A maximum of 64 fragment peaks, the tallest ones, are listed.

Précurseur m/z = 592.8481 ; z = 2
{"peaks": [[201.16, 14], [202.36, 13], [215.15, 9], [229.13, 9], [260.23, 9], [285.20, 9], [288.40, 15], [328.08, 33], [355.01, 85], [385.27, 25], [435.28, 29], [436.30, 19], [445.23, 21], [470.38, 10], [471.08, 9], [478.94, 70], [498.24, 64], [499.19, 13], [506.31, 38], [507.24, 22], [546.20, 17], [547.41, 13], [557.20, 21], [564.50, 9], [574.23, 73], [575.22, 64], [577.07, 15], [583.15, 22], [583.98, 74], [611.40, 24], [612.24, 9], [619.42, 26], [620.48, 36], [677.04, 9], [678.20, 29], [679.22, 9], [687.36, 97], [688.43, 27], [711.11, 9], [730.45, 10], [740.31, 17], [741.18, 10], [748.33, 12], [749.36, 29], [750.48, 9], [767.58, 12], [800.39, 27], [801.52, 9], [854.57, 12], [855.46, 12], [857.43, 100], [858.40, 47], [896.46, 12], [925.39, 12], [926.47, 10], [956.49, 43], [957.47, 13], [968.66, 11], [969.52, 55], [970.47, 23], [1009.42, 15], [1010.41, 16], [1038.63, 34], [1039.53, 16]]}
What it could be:
* DIVGILENAIK (prob. 99%)
Elemental formula: C53H93N13O17; Error: +0.3 ppm; Matched intensity: 55%; Taxon: Ceratopteris richardii; Neutral mass: 1183.682 Da; Residues whose order the peaks leave open: D1-I2, N8-A9
Labelled peaks: {"201.16": "a2", "229.13": "b2", "260.23": "y2", "328.08": "b3", "385.27": "b4", "445.23": "y4", "478.94": "y9^2", "498.24": "b5", "499.19": "b5 13C", "557.20": "y5-NH3", "574.23": "y5", "583.98": "precursor-H2O^2", "611.40": "b6", "612.24": "b6 13C", "687.36": "y6", "688.43": "y6 13C", "740.31": "b7", "741.18": "b7 13C", "800.39": "y7", "801.52": "y7 13C", "857.43": "y8", "858.40": "y8 13C", "925.39": "b9", "956.49": "y9", "957.47": "y9 13C", "1038.63": "b10", "1039.53": "b10 13C"}

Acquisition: The sample is from Ceratopteris richardii. The digesting enzyme was trypsin. The instrument in this experiment was Orbitrap Fusion. MS2 resolution: low (0.5 m/z tolerance).